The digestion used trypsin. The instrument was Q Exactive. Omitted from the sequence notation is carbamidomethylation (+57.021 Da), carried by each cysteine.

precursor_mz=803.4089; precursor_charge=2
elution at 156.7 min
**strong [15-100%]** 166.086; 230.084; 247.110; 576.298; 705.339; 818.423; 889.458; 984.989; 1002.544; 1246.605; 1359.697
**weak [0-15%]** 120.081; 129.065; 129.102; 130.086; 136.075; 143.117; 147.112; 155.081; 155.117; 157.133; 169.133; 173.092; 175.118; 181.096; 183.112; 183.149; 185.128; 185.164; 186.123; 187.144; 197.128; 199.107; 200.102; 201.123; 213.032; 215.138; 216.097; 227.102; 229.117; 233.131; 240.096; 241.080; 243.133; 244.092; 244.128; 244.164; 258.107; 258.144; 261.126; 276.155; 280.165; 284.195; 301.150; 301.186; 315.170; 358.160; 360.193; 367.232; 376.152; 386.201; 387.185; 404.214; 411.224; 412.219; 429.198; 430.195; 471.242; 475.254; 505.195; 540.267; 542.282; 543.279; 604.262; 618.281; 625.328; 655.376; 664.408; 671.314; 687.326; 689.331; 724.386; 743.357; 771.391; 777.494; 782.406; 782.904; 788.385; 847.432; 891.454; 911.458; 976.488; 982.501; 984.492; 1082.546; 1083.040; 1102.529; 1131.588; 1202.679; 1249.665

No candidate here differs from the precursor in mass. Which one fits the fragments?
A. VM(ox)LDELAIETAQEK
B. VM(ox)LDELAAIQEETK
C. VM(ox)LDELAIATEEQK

A, namely VM(ox)LDELAIETAQEK.

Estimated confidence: 99%
Peak labels:
129.102	y1-H2O
130.086	y1-NH3
147.112	y1
183.112	b2-CH4SO
247.110	b2
258.144	y2-H2O
276.155	y2
301.150	internal TAQ
358.160	internal LDE
360.193	b3
376.152	internal M(ox)LD
386.201	y3-H2O
387.185	y3-NH3
404.214	y3
411.224	b4-CH4SO
429.198	internal DELA
430.195	internal ETAQ
471.242	internal LDEL
475.254	y4
505.195	internal M(ox)LDE
540.267	b5-CH4SO
576.298	y5
604.262	b5
687.326	y6-H2O
705.339	y6
724.386	b7-CH4SO
788.385	b7
818.423	y7
889.458	y8
1002.544	y9
1131.588	y10
1246.605	y11
1359.697	y12